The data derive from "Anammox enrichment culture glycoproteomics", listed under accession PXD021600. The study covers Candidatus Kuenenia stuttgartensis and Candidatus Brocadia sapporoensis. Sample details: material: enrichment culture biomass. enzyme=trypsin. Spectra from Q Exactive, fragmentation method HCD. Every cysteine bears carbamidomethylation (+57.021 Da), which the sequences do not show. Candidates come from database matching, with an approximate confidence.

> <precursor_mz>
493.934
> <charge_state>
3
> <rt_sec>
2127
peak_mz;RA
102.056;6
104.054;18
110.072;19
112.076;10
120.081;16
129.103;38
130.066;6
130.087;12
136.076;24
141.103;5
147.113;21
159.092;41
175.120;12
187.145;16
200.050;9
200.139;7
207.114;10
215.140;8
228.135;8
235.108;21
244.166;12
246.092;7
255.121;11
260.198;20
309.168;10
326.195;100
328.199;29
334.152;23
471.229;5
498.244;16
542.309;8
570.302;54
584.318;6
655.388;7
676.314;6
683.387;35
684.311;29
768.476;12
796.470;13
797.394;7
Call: unidentified